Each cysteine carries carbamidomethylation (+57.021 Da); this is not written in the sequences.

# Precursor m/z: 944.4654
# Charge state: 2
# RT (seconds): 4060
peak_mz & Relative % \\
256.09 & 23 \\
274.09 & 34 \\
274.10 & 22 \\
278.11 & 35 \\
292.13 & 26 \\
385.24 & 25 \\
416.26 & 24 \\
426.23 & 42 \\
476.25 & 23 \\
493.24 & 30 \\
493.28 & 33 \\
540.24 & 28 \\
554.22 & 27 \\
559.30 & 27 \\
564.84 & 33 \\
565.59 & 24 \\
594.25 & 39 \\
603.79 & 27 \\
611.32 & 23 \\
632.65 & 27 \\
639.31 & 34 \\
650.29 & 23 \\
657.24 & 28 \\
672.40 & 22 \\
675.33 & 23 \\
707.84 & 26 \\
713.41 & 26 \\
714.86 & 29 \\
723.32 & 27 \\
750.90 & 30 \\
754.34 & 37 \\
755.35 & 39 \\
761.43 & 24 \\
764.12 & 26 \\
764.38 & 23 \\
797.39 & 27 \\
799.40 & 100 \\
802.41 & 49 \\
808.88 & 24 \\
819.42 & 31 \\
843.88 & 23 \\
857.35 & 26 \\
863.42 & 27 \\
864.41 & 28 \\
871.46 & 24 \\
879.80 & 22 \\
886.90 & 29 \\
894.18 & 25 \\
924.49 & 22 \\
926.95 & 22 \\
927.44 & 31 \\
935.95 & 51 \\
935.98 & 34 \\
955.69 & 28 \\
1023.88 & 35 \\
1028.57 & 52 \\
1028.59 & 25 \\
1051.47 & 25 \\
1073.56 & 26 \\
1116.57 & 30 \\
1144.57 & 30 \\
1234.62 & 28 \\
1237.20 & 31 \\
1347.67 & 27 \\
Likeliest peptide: VYNYVDW[+15.9949]IKDTIAANS (confidence 40%); or anything else (confidence 60%)
Peak identities: 819.42 [y8], 540.24 [b4], 639.31 [b5], 754.34 [b6], 799.40 [b13++], 274.10 [y3-NH3], 802.41 [y8-NH3], 1116.57 [y10-H2O], 1051.47 [b8-H2O], 611.32 [a5], 935.95 [precursor-NH3++]

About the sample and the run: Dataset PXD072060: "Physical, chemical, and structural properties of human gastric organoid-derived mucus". Species listed for the study: Homo sapiens and Sus scrofa domesticus. The sample: material: bioengineered gastric mucus (organoid air-liquid interface monolayer); strain: gastric organoid. Protease used: trypsin. The data come from Bruker Daltonics timsTOF series.